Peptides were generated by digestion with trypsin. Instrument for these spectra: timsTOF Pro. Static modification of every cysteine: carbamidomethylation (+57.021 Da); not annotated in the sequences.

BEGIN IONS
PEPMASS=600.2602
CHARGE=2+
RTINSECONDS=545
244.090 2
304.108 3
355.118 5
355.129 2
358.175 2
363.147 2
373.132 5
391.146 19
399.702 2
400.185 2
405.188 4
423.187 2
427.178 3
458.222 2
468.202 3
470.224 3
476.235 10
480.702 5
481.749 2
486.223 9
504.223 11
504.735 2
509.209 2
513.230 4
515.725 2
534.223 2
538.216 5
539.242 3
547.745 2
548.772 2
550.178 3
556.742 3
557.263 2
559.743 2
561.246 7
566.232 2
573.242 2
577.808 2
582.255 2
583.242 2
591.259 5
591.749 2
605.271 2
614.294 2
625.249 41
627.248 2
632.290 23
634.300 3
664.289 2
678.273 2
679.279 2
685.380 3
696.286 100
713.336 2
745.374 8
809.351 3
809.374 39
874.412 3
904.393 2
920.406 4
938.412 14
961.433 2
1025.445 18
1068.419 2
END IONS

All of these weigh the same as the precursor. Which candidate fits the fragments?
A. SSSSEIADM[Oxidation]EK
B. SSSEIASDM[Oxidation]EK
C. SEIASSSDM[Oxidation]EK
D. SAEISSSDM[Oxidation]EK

Best fit: B

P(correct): 99%
Peak identities:
423.187	y3
538.216	y4
625.249	y5
696.286	y6
809.374	y7
405.188	y7++
938.412	y8
1025.445	y9
513.230	y9++
556.742	y10++
391.146	b4
504.223	b5
632.290	y6-CH4SO
678.273	y6-H2O
745.374	y7-CH4SO
874.412	y8-CH4SO
920.406	y8-H2O
244.090	b3-H2O
373.132	b4-H2O
486.223	b5-H2O
476.235	a5
591.259	precursor-H2O++
591.749	precursor-NH3++